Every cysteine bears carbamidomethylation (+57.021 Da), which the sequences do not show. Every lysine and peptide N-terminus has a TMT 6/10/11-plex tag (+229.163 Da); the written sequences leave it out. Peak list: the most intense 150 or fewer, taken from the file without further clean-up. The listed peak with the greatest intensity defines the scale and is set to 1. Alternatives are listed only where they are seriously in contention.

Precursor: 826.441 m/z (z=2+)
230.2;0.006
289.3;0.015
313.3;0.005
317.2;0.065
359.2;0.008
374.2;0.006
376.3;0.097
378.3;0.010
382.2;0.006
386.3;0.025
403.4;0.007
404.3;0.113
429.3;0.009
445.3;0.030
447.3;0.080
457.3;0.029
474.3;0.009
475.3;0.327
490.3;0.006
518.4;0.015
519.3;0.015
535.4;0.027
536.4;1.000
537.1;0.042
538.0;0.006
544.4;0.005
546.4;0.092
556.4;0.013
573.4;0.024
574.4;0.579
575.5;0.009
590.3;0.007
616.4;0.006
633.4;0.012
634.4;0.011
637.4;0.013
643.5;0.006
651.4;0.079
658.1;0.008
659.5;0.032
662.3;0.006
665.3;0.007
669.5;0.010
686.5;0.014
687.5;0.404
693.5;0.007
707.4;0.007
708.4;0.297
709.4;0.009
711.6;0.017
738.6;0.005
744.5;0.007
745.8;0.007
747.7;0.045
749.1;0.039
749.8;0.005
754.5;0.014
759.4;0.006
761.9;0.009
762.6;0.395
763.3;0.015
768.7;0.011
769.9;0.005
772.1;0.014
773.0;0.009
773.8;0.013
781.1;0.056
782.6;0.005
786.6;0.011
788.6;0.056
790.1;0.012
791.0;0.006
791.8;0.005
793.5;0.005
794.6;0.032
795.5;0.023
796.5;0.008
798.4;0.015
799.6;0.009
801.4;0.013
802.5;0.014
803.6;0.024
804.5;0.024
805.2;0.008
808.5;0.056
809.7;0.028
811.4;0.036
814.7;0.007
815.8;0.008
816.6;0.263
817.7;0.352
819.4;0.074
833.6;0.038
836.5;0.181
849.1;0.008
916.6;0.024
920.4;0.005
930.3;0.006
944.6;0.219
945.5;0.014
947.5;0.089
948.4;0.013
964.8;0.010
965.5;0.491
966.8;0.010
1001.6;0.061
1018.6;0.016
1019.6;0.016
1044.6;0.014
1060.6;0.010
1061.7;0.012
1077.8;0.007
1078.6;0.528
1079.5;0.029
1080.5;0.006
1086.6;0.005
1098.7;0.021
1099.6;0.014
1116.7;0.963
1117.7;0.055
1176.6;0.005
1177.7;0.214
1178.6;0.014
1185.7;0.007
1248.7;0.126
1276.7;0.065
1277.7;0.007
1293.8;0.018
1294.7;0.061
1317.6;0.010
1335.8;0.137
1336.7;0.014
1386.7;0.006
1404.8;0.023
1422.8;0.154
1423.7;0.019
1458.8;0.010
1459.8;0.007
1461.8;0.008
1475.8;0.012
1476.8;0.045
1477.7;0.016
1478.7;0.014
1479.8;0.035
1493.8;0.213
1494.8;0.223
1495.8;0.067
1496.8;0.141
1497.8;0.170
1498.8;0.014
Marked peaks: 317.2 b1, 376.3 y1 or a2, 386.3 b2-H2O, 404.3 b2, 447.3 a3, 457.3 b3-H2O, 475.3 b3, 536.4 y2, 546.4 a4, 574.4 b4, 575.5 b4 isotope, 651.4 y3, 687.5 b5, 708.4 y4, 709.4 y4 isotope, 788.6 a6, 816.6 b6, 817.7 prec-H2O++, 819.4 y5-NH3, 836.5 y5, 916.6 a7, 944.6 b7, 945.5 b7 isotope, 947.5 y6-H2O, 948.4 y6-H2O isotope, 965.5 y6, 1001.6 b8, 1078.6 y7, 1079.5 y7 isotope, 1098.7 b9-H2O, 1116.7 b9, 1117.7 b9 isotope, 1177.7 y8, 1178.6 y8 isotope, 1248.7 y9, 1276.7 b10, 1277.7 b10 isotope, 1335.8 y10, 1336.7 y10 isotope
Assignment: SSAVIEQGDCK
Chance of being right: 99%
PTMs: only the fixed ones; Theoretical neutral mass: 1650.8653 Da; Cleavages seen: 10 of 10; Protein: PH-interacting protein (PHIP, Q8WWQ0); Organism: Homo sapiens; Measured neutral mass: 1650.867 Da

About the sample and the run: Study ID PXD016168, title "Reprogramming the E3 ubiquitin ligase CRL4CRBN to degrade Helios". The sample was prepared from Homo sapiens. Conditions of this sample: run type: fraction series; strain: Jurkat; material: cells; health: T-cell acute lymphoblastic leukemia cell line; time: 4 hours; tmt channels: vehicle (DMSO) x3, ALV1 1 µM, ALV2 1 µM; fraction: 13. Proteins were digested with trypsin. Mass spectrometer Orbitrap Fusion Lumos, fragmentation CID. Fragments were measured at unit resolution, so match them within 0.5 m/z.